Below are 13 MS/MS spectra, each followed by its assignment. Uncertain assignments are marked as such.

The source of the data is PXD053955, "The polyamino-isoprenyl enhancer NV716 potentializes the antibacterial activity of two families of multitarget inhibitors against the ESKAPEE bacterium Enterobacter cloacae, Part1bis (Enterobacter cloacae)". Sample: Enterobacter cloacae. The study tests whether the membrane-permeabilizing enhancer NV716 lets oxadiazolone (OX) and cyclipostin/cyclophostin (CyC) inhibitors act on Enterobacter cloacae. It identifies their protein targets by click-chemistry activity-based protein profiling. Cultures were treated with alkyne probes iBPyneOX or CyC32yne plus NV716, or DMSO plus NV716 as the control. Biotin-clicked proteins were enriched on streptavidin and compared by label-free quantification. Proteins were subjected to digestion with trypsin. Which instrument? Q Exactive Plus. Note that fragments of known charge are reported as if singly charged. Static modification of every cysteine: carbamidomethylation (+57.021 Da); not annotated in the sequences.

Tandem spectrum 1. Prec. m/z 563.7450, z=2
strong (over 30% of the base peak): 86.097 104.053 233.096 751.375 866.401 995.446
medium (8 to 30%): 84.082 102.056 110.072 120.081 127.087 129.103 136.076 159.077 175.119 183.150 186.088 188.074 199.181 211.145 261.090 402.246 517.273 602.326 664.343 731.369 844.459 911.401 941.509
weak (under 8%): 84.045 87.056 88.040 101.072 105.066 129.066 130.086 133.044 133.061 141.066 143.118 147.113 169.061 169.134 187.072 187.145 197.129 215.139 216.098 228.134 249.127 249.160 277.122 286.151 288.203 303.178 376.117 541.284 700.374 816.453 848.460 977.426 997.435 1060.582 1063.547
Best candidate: MEDSFDVQR (0.99)
PTMs: none
Annotated peaks:
84.045  imm. E-18
88.040  imm. D
101.072  imm. Q
102.056  imm. E
104.053  imm. M
120.081  imm. F
175.119  y1
228.134  int(VQ)
233.096  a2
261.090  b2
286.151  y2-17
303.178  y2
376.117  b3
402.246  y3
517.273  y4
664.343  y5
751.375  y6
866.401  y7
977.426  y8-18
995.446  y8

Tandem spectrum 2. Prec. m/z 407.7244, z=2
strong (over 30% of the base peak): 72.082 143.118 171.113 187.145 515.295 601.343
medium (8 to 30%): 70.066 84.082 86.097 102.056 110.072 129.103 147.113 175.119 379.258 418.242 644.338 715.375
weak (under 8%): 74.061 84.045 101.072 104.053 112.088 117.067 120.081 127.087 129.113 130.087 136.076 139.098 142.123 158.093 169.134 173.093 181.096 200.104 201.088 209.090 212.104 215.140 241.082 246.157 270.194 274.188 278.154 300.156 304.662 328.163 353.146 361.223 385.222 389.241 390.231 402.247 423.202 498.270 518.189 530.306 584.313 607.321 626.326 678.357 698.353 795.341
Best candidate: VAEPGSVR (0.99)
PTMs: none
Annotated peaks:
70.066  imm. P
72.082  imm. V
84.045  imm. E-18
102.056  imm. E
112.088  imm. R-17
129.113  imm. R
143.118  a2
158.093  y1-17
171.113  b2
173.093  int(AE-28)
175.119  y1
201.088  int(AE)
274.188  y2
300.156  b3
361.223  y3
418.242  y4
498.270  y5-17
515.295  y5
626.326  y6-18
644.338  y6
698.353  y7-17
715.375  y7

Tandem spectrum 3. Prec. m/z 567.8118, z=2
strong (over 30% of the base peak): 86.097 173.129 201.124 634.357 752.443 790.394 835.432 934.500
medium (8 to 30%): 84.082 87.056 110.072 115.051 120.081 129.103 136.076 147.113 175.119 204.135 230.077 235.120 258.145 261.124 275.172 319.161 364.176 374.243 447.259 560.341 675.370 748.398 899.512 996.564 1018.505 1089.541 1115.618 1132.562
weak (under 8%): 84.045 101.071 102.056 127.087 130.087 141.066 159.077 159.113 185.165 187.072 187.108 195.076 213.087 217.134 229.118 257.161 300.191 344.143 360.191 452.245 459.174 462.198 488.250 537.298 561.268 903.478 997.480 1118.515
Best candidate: SLVSNPYVQK (0.99)
PTMs: none
Annotated peaks:
84.045  imm. Q-17
84.082  imm. K-17
86.097  imm. L/I
87.056  imm. N
101.071  imm. Q
129.103  y1-18
130.087  y1-17
136.076  imm. Y
147.113  y1
159.113  int(VS-28)
173.129  a2
187.108  int(VS)
201.124  b2
257.161  y2-18
258.145  y2-17
261.124  int(PY)
275.172  y2
300.191  b3
360.191  int(PYV)
374.243  y3
462.198  int(SNPY)
488.250  int(PYVQ)
634.357  y5
748.398  y6
835.432  y7
934.500  y8

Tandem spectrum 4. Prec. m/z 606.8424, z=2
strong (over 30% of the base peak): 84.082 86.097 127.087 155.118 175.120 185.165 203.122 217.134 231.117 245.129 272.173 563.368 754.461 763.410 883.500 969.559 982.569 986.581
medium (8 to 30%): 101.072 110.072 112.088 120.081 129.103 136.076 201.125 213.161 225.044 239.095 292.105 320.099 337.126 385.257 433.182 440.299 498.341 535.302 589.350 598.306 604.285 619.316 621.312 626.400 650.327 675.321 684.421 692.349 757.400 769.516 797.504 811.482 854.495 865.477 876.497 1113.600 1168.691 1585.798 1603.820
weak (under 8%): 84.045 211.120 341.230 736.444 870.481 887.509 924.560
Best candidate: VMVEQQILPR (0.99)
PTMs: none
Annotated peaks:
84.045  imm. E-18
86.097  imm. L/I
101.072  imm. Q
112.088  imm. R-17
175.120  y1
203.122  a2
231.117  b2
272.173  y2
385.257  y3
498.341  y4
626.400  y5
754.461  y6
883.500  y7
982.569  y8

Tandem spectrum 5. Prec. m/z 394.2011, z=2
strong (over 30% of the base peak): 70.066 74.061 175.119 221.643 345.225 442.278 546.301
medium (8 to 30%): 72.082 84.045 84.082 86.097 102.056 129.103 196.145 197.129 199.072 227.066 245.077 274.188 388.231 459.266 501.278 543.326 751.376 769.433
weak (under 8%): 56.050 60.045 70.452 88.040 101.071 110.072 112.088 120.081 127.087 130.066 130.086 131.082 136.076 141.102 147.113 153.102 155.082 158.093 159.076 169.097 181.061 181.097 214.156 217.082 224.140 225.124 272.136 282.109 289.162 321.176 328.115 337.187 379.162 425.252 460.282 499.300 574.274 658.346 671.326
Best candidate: EDTPAVR (0.99)
PTMs: none | Protein: Large ribosomal subunit protein uL30 (rpmD, A0A094YB67) | Protein positions: 39-45
Annotated peaks:
70.066  imm. P
72.082  imm. V
74.061  imm. T
84.045  imm. E-18
88.040  imm. D
102.056  a1
112.088  imm. R-17
141.102  int(PA-28)
158.093  y1-17
169.097  int(PA)
175.119  y1
217.082  a2
221.643  y4(2+)
227.066  b2-18
245.077  b2
274.188  y2
328.115  b3-18
345.225  y3
425.252  y4-17
442.278  y4
543.326  y5

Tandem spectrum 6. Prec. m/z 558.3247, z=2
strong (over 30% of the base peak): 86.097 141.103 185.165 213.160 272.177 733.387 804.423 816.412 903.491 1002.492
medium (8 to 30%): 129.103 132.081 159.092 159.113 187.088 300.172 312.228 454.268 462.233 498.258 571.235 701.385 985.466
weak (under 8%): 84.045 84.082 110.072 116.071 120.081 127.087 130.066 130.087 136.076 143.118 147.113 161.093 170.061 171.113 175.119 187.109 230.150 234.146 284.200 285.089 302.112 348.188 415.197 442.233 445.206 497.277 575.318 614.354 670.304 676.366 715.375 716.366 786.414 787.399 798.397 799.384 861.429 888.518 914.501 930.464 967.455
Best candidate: VLVAGTLNNSK (0.99)
PTMs: none
Annotated peaks:
84.082  imm. K-17
86.097  imm. L/I
129.103  y1-18
130.087  y1-17
143.118  int(VA-28)
147.113  y1
171.113  int(VA)
185.165  a2
213.160  b2
234.146  y2
284.200  int(LVA)
312.228  b3
348.188  y3
445.206  y4-17
462.233  y4
575.318  y5
676.366  y6
715.375  y7-18
716.366  y7-17
733.387  y7
786.414  y8-18
787.399  y8-17
804.423  y8
903.491  y9

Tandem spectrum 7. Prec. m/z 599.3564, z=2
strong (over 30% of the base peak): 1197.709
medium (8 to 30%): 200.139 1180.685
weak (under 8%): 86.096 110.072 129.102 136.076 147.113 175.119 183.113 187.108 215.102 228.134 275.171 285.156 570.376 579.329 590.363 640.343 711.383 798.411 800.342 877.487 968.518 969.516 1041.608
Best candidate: RISALGPGGLTR (0.60)
Annotated peaks:
86.096  imm. L/I
175.119  y1
590.363  precursor-18(2+)
640.343  y7-17
1041.608  y11
1197.709  precursor

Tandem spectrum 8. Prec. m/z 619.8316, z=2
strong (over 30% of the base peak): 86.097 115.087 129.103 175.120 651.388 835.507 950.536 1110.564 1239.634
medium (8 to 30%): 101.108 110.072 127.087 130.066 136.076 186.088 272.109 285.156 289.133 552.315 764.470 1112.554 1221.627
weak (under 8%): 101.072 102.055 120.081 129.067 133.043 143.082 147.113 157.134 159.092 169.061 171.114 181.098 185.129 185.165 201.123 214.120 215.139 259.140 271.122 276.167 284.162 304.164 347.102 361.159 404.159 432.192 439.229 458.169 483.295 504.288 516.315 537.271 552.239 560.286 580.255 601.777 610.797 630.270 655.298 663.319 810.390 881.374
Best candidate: KCDAIVLYTR (0.99)
PTMs: only the fixed ones
Annotated peaks:
86.097  imm. L/I
101.108  a1
133.043  imm. C(cam)
136.076  imm. Y
157.134  int(AI-28)
175.120  y1
185.129  int(AI)
259.140  y2-17
271.122  b2-18
272.109  b2-17
276.167  y2
289.133  b2
347.102  int(CDA)
404.159  b3
439.229  y3
458.169  b4-17
552.315  y4
651.388  y5
764.470  y6
835.507  y7
950.536  y8
1110.564  y9

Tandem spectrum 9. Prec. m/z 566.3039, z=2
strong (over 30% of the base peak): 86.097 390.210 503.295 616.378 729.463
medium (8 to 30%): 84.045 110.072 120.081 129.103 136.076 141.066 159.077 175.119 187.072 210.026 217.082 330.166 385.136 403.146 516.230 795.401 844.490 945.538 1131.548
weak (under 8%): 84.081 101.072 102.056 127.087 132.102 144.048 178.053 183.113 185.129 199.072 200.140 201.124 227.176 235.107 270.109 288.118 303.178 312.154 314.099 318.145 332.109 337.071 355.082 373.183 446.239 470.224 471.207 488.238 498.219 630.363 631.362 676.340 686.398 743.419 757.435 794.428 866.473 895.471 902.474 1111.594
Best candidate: ADTDILISQR (0.99)
PTMs: none
Annotated peaks:
84.045  imm. Q-17
86.097  imm. L/I
101.072  imm. Q
159.077  a2
175.119  y1
183.113  int(IS-18)
187.072  b2
199.072  int(DT-18)
201.124  int(IS)
217.082  int(DT)
227.176  int(IL)
270.109  b3-18
288.118  b3
303.178  y2
312.154  int(TDI-18)
314.099  int(DTD-18)
330.166  int(TDI)
332.109  int(DTD)
373.183  y3-17
385.136  b4-18
390.210  y3
403.146  b4
488.238  a5
498.219  b5-18
503.295  y4
516.230  b5
616.378  y5
729.463  y6
844.490  y7
945.538  y8

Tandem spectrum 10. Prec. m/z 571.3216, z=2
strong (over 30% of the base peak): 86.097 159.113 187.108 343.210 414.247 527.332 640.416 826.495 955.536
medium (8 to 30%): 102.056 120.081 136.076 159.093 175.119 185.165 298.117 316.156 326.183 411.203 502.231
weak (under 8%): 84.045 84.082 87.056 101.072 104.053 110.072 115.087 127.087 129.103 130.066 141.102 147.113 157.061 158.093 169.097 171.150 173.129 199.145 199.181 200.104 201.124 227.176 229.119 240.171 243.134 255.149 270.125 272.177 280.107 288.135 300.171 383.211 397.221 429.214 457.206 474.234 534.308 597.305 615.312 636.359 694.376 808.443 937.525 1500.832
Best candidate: SVEWLLAPAR (0.99)
PTMs: none
Annotated peaks:
84.045  imm. E-18
86.097  imm. L/I
102.056  imm. E
158.093  y1-17
159.093  imm. W
159.113  a2
169.097  b2-18
175.119  y1
187.108  b2
199.181  int(LL-28)
201.124  int(VE-28)
227.176  int(LL)
229.119  int(VE)
272.177  int(WL-28)
300.171  int(WL)
326.183  y3-17
343.210  y3
397.221  y4-17
411.203  int(EWL-18)
414.247  y4
429.214  int(EWL)
474.234  a4
502.231  b4
527.332  y5
597.305  b5-18
615.312  b5
640.416  y6
826.495  y7
937.525  y8-18
955.536  y8

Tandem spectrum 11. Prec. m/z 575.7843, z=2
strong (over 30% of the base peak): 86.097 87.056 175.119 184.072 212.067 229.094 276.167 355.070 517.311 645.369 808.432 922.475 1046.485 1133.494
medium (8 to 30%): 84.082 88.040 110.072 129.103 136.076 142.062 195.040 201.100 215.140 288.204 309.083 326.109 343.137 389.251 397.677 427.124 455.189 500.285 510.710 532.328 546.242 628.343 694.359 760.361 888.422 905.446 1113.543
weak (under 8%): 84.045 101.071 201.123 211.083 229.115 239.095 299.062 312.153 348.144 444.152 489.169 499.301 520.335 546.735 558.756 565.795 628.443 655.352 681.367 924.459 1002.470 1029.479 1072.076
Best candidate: NNNYQQLTR (0.99)
PTMs: none
Annotated peaks:
84.045  imm. Q-17
86.097  imm. L/I
87.056  a1
101.071  imm. Q
136.076  imm. Y
175.119  y1
201.100  a2
211.083  b2-18
212.067  b2-17
215.140  int(LT)
229.094  b2
276.167  y2
326.109  b3-17
343.137  b3
389.251  y3
489.169  b4-17
499.301  y4-18
500.285  y4-17
517.311  y4
628.343  y5-17
645.369  y5
808.432  y6
905.446  y7-17
922.475  y7

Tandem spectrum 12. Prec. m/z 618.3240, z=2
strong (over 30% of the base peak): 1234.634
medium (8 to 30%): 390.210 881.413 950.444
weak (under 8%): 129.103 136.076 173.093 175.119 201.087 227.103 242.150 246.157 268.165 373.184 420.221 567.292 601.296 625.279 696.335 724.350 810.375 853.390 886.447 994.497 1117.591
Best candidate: GAILANEFSASR (0.99)
PTMs: none
Annotated peaks:
175.119  y1
242.150  b3
420.221  y4
567.292  y5
696.335  y6
810.375  y7
881.413  y8
994.497  y9

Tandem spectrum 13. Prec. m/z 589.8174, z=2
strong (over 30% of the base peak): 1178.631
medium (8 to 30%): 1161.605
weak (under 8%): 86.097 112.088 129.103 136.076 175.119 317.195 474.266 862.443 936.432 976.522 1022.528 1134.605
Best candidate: RLTAQYEAAR (0.90)
PTMs: none
Annotated peaks:
86.097  imm. L/I
112.088  imm. R-17
136.076  imm. Y
175.119  y1
317.195  y3
862.443  b7
1022.528  y9
1178.631  precursor